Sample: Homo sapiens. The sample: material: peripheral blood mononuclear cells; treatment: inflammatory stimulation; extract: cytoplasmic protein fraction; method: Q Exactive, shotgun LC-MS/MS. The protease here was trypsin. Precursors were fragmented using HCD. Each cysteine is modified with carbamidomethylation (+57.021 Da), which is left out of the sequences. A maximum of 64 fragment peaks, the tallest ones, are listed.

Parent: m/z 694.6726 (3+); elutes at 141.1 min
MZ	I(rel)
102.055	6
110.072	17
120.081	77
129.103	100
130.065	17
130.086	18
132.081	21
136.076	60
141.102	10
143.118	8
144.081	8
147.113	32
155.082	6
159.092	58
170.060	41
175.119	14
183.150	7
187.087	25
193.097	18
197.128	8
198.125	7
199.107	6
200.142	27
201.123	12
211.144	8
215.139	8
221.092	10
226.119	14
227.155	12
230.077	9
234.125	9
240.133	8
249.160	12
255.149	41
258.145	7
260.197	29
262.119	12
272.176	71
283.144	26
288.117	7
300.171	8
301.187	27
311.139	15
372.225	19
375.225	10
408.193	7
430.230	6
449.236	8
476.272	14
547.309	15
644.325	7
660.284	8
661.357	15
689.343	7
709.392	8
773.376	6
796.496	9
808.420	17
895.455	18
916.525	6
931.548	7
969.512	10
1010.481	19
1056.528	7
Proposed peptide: WITAKEDDLN[Deamidated]SFNATDLK 99%
Monoisotopic mass: 2080.9953 Da
Backbone bonds with an ion: 10 of 17
Taxon: Homo sapiens
Stretches of unproven order: W1-I2, T3-L9
Fragment matches: 102.055 -> Imm-E | 120.081 -> Imm-F | 129.103 -> y1-H2O | 130.086 -> y1-NH3 | 147.113 -> y1 | 159.092 -> Imm-W | 260.197 -> y2 | 272.176 -> a2 | 288.117 -> ATD internal | 300.171 -> b2 | 301.187 -> TAK internal | 375.225 -> y3 | 430.230 -> TAKE internal | 476.272 -> y4 | 547.309 -> y5 | 644.325 -> y6-NH3 | 661.357 -> y6 | 808.420 -> y7 | 895.455 -> y8 | 1010.481 -> y9